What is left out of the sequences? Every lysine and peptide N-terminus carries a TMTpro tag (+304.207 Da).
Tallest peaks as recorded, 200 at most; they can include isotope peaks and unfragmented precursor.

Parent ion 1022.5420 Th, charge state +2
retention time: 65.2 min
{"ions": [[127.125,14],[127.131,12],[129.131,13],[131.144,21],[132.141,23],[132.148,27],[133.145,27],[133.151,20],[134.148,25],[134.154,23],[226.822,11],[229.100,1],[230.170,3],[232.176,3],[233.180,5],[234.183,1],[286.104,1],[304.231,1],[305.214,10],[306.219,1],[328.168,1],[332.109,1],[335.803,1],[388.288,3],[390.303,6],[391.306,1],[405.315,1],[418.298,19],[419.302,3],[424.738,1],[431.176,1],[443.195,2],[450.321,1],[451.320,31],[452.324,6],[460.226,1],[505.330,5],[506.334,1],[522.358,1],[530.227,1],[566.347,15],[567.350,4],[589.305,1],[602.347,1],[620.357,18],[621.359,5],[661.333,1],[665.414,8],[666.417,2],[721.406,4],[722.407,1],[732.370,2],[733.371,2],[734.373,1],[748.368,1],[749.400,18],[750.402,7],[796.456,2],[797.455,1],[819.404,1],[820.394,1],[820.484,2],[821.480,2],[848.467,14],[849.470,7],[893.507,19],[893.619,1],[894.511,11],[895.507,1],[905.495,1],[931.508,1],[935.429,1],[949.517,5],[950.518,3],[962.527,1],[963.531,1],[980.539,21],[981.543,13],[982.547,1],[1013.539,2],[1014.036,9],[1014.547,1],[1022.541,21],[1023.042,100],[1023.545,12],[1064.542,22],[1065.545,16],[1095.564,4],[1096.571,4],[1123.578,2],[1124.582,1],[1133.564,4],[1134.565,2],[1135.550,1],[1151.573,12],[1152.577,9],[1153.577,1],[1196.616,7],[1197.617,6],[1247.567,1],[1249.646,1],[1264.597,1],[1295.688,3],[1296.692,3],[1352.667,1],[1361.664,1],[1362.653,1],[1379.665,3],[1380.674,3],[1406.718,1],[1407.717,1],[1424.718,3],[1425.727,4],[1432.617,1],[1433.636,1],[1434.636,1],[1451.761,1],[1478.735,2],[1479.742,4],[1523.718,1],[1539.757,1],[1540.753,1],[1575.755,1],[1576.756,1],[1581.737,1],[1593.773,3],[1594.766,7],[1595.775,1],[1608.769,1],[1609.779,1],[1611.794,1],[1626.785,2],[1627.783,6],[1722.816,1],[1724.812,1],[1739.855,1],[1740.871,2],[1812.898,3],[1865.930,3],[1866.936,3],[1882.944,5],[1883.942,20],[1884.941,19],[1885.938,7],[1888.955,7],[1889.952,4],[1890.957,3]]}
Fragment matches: 127.125 reporter ion; 127.131 reporter ion; 129.131 reporter ion; 131.144 reporter ion; 132.141 reporter ion; 132.148 reporter ion; 133.145 reporter ion; 133.151 reporter ion; 134.148 reporter ion; 134.154 reporter ion; 229.100 internal-PM; 305.214 intact tag; 306.219 intact tag iso1; 328.168 internal-PMV; 332.109 internal-SDE; 390.303 a1; 391.306 a1 iso1; 418.298 b1; 419.302 b1 iso1; 431.176 internal-SDEV; 443.195 internal-PMVD; 451.320 y1; 452.324 y1 iso1; 505.330 b2; 506.334 b2 iso1; 566.347 y2; 567.350 y2 iso1; 602.347 b3-H2O; 620.357 b3; 621.359 b3 iso1; 665.414 y3; 666.417 y3 iso1; 721.406 a4; 722.407 a4 iso1; 749.400 b4; 750.402 b4 iso1; 796.456 y4; 797.455 y4 iso1; 848.467 b5; 849.470 b5 iso1; 893.507 y5; 894.511 y5 iso1; 895.507 y5 iso2; 931.508 b6-H2O; 949.517 b6; 950.518 b6 iso1; 962.527 y6-H2O; 963.531 y6-H2O iso1; 980.539 y6; 981.543 y6 iso1; 982.547 y6 iso2; 1013.539 p-H2O²⁺; 1014.036 p-NH3²⁺; 1022.541 p²⁺; 1064.542 b7; 1065.545 b7 iso1; 1095.564 y7; 1096.571 y7 iso1; 1123.578 a8; 1124.582 a8 iso1; 1133.564 b8-H2O; 1134.565 b8-H2O iso1; 1151.573 b8; 1152.577 b8 iso1; 1153.577 b8 iso2; 1196.616 y8; 1197.617 y8 iso1; 1295.688 y9; 1296.692 y9 iso1; 1361.664 b10-H2O; 1379.665 b10; 1380.674 b10 iso1; 1406.718 y10-H2O; 1407.717 y10-H2O iso1; 1424.718 y10; 1425.727 y10 iso1; 1478.735 b11; 1479.742 b11 iso1; 1539.757 y11; 1540.753 y11 iso1; 1575.755 b12-H2O; 1576.756 b12-H2O iso1; 1593.773 b12; 1608.769 y12-H2O; 1609.779 y12-H2O iso1; 1626.785 y12
Call: LSDEVTDSPMVDK
Estimated probability: 0.99
Mods: only the fixed ones
Explained intensity: 71%
Bond coverage: 12 of 12
Neutral mass: 2043.069 Da
Residues whose order the peaks leave open: none

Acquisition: Enzyme: trypsin. For these measurements the instrument was Orbitrap Fusion Lumos.